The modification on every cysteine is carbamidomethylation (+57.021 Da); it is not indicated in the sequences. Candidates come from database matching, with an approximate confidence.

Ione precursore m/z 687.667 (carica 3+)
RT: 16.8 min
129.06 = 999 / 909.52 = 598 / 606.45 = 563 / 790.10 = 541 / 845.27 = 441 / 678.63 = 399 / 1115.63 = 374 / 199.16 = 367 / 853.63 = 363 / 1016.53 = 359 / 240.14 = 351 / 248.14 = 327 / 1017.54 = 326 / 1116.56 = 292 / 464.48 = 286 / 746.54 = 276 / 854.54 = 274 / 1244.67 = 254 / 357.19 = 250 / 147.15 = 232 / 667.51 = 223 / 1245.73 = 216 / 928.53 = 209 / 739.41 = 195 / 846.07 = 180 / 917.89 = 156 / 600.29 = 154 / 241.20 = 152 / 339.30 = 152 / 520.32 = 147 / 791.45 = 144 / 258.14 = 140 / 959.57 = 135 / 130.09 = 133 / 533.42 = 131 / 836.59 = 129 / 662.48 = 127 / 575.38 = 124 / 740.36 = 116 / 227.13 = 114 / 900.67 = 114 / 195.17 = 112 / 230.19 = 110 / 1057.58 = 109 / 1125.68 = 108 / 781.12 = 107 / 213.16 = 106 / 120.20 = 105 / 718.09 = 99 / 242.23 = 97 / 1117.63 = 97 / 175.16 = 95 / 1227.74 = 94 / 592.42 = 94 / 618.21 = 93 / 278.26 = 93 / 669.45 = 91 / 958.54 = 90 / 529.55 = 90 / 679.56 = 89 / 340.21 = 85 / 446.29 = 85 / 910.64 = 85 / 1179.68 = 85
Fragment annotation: 120.20 (F immonium); 175.16 (y1); 199.16 (a2); 227.13 (b2); 529.55 (y8 2+); 533.42 (y4); 662.48 (y5); 667.51 (y10 2+); 718.09 (y11 2+); 746.54 (y12 2+); 790.10 (y13 2+); 791.45 (y6); 853.63 (y14 2+); 917.89 (y15 2+); 928.53 (y7); 1057.58 (y8)
Interpretation: LLQQSGTFEEHEEKTER
Assignment confidence: 99%
Runners-up: none
Mods: none
Elemental formula: C87H137N25O33
Theoretical neutral mass: 2059.9811 Da

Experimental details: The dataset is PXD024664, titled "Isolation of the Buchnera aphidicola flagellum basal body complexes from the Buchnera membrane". Sample: Buchnera aphidicola str. APS (Acyrthosiphon pisum). Buchnera cells isolated from pea aphids, lysed (lysozyme, EDTA, Triton, DNase), pH 10, 5000g spins, 30,000g pellet in TET buffer; SDS-PAGE bands excised; C18 nanoLC-MS/MS on Orbitrap Fusion, HCD; SEQUEST/Proteome Discoverer. Sample details: strain: APS (symbiont of Acyrthosiphon pisum); material: Buchnera cells isolated from pea aphids; host: Acyrthosiphon pisum line LSR1, 4th instar. The protease used was trypsin. The mass spectrometer was Orbitrap Fusion. Fragment masses are of low resolution, good to about 0.5 m/z.